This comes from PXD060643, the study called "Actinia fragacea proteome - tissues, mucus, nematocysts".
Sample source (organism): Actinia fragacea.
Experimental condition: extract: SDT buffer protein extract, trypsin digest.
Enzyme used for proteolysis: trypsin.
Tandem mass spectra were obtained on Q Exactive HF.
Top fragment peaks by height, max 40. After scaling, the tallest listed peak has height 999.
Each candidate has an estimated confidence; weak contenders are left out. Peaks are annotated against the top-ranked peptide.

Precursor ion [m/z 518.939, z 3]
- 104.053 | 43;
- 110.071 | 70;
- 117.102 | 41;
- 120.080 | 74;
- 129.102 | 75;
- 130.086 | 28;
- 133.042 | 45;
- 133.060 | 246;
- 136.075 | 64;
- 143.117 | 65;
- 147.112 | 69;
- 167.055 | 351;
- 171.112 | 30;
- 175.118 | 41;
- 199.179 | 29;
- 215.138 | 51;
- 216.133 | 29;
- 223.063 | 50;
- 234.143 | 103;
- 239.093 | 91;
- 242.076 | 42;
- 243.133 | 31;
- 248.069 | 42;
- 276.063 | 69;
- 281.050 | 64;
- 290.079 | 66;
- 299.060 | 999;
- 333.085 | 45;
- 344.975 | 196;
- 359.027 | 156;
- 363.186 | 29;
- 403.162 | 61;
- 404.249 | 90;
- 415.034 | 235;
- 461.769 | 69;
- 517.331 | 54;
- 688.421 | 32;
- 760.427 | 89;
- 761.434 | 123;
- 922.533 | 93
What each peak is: 922.533 (y8) | 129.102 (y1-H2O) | 110.071 (immonium H) | 461.769 (y8^2) | 147.112 (y1) | 133.042 (immonium C(cam)) | 104.053 (immonium M) | 688.421 (y6) | 363.186 (y3) | 130.086 (y1-NH3)
Match: VC[Carbamidomethyl]ELMPHLVISEK, probability 0.85
Modified residues: carbamidomethylation on C2 | Calculated mass: 1553.7946 Da | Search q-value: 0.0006 | Stretches of unproven order: V1-M5, P6-H7, L8-I10, S11-E12